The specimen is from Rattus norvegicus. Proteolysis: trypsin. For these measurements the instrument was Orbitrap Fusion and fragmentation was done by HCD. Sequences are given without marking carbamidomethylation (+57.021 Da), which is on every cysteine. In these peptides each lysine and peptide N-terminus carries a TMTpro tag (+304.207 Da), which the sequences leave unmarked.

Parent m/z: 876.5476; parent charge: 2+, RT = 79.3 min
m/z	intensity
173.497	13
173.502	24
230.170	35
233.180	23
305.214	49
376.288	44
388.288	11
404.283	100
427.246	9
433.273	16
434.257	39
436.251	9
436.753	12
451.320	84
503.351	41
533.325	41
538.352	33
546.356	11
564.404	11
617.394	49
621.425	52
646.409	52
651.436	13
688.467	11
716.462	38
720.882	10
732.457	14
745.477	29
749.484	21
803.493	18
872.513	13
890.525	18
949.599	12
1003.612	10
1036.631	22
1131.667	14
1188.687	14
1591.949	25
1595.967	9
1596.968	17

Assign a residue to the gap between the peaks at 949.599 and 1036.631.
The observed gap, 87.032, agrees with the residue mass of serine (S), 87.032.

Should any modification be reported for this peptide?
No, nothing to report.

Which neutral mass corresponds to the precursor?
It is 1751.081 Da, since (m/z − 1.00728) × 2 gives that value.

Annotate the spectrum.
451.320  y1
564.404  y2
621.425  y3
749.484  y4
949.599  y6
1036.631  y7
404.283  b1
503.351  b2
617.394  b3
716.462  b4
803.493  b5
890.525  b6
1003.612  b7
1131.667  b8
1188.687  b9
732.457  y4-NH3
872.513  b6-H2O
376.288  a1
688.467  a4
305.214  cleaved tag

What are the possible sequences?
- VVNVSSLQGLK [0.99]

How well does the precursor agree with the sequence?
By calculation the m/z is 876.5474, which means an error of +0.2 ppm.

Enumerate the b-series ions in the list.
b1, b2, b3, b4, b5, b6, b7, b8 and b9.